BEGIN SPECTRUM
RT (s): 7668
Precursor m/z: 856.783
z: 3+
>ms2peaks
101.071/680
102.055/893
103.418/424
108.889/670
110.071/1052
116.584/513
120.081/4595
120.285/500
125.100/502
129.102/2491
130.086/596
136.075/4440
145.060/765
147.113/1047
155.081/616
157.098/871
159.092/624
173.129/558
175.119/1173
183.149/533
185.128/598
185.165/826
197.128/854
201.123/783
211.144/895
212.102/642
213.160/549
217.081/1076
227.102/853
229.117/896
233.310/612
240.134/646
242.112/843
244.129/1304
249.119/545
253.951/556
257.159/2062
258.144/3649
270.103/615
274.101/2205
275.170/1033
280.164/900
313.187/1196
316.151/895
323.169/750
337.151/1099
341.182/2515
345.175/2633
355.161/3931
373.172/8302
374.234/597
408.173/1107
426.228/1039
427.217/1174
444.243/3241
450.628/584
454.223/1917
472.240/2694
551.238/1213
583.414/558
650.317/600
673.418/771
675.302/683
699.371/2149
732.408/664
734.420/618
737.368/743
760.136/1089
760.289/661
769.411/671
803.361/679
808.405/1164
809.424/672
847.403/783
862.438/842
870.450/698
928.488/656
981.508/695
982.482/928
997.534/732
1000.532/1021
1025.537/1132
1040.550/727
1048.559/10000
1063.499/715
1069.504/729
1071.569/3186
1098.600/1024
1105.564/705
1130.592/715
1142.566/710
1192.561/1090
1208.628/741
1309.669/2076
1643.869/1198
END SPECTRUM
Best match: VGSEVPGSVISFVTHPWDVSLVQK with an M+1 precursor [75%]
Precursor neutral mass: 2567.327 Da (M+1 peak)
Peak assignments:
101.07,imm Q
102.06,imm E
110.07,imm H
120.08,imm F
129.10,a2
130.09,y1-NH3
145.06,internal-GS
147.11,y1
155.08,internal-PG
157.10,b2
159.09,imm W
173.13,internal-IS-CO
185.17,internal-VI-CO
197.13,internal-VP
201.12,internal-IS
213.16,internal-VI
217.08,internal-SE
229.12,internal-EV
242.11,internal-PGS
244.13,b3
257.16,y2-H2O
258.14,y2-NH3
274.10,internal-GSE
275.17,y2
316.15,internal-SEV
341.18,internal-VPGS
345.18,a4
355.16,b4-H2O
373.17,b4
374.23,y3
444.24,a5
454.22,b5-H2O
472.24,b5
673.42,y6
769.41,y13-H2O²⁺
1048.56,y19²⁺
1071.57,y9
1208.63,y10
1309.67,y11

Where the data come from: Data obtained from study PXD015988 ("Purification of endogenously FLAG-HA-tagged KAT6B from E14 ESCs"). The sample derives from Mus musculus. Conditions of this sample: strain: E14 embryonic stem cells; material: nuclear extract; genotype: endogenous N-terminal FLAG-HA-tagged Kat6b; treatment: FLAG affinity purification, bait KAT6B; extract: anti-FLAG pull-down eluate, in-gel trypsin digest. Protein digestion was performed with trypsin. The mass spectrometer used was Orbitrap Fusion Lumos, with HCD as the fragmentation method.